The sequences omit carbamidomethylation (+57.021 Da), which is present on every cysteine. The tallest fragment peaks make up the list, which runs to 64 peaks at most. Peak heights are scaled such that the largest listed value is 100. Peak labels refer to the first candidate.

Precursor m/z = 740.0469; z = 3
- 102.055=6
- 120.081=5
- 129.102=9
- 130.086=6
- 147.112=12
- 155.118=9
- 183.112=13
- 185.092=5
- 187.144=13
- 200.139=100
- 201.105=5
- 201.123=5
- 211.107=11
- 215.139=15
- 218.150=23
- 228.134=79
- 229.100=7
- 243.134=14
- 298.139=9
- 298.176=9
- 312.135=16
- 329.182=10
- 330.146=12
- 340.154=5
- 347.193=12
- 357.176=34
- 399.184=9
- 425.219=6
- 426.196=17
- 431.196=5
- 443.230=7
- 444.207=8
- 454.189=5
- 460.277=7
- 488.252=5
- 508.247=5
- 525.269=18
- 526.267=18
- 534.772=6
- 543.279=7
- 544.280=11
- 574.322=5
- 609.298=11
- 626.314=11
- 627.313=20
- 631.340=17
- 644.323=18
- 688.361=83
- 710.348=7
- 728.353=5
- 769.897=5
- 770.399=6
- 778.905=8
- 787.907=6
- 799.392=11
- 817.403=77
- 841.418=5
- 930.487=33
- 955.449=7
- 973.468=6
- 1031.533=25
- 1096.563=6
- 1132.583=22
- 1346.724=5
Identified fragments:
ion	m/z
y1	147.112
y2	218.150
y3	347.193
y4	460.277
y5	574.322
y6	631.340
y7	688.361
y8	817.403
y9	930.487
y10	1031.533
y11	1132.583
y13	1346.724
y15^2	787.907
b2	228.134
b3	357.176
b4	444.207
b5	543.279
b6	644.323
b9	973.468
y1-H2O	129.102
y1-NH3	130.086
y2-NH3	201.123
y8-H2O	799.392
y15-H2O^2	778.905
b2-NH3	211.107
b3-NH3	340.154
b4-H2O	426.196
b5-H2O	525.269
b6-H2O	626.314
b9-H2O	955.449
a2	200.139
a3	329.182
internal TL-CO	187.144
internal PM-CO	201.105
internal TL	215.139
internal PM	229.100
internal LE	243.134
internal VTP	298.176
internal TPM-H2O	312.135
internal TPM	330.146
internal TPMT	431.196
internal PMTL	443.230
internal PMTLT	544.280
immonium E	102.055
Assignment: NLESVTPMTLTTLEGGNLEAK, probability 0.99
Mods: none | Precursor mass error: -0.4 ppm

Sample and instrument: Species: Homo sapiens. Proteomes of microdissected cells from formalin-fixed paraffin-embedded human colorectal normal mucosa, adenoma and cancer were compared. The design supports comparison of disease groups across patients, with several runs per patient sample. Conditions of this sample: material: colorectal tissue, microdissected cells (FFPE); clinical group: normal mucosa. The fragmentation method was HCD.